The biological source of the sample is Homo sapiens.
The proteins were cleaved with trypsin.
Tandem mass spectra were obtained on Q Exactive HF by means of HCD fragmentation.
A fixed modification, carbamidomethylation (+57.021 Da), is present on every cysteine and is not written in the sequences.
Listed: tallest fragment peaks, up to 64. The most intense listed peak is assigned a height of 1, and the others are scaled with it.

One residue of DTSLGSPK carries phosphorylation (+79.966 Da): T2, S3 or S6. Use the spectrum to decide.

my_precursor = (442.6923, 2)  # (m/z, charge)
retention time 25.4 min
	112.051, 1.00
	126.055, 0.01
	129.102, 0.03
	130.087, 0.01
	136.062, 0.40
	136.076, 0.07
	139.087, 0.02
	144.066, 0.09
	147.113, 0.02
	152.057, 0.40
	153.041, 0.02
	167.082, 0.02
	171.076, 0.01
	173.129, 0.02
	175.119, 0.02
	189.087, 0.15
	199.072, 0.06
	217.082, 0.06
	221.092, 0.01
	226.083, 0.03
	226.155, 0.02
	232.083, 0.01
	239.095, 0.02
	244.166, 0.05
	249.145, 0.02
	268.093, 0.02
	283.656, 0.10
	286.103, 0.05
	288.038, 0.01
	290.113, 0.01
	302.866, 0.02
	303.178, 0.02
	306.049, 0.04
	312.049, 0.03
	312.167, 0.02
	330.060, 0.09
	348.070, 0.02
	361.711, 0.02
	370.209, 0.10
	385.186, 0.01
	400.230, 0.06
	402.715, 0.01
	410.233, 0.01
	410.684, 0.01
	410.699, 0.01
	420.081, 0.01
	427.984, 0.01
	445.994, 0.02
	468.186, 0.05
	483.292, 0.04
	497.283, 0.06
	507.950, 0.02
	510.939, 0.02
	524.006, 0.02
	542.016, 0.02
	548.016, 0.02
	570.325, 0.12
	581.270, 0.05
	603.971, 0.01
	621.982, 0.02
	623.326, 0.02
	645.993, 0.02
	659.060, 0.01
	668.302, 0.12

The fragment evidence, y4 at 468.186 and y5 at 581.270, agrees with S6 but not with S3. A fit to b2 at 217.082, y4 at 468.186 and y6 at 668.302 is obtained with S6 and not with T2. S6 bears the modification, and the peptide is DTSLGS[Phospho]PK.

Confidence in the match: firm
Assigned peaks:
m/z 129.102: y1-H2O
m/z 130.087: y1-NH3
m/z 147.113: y1
m/z 189.087: a2
m/z 199.072: b2-H2O
m/z 217.082: b2
m/z 226.083: y4-NH3²⁺
m/z 226.155: y2-H2O
m/z 244.166: y2
m/z 286.103: b3-H2O
m/z 370.209: y4-H3PO4
m/z 468.186: y4
m/z 483.292: y5-H3PO4
m/z 570.325: y6-H3PO4
m/z 581.270: y5
m/z 668.302: y6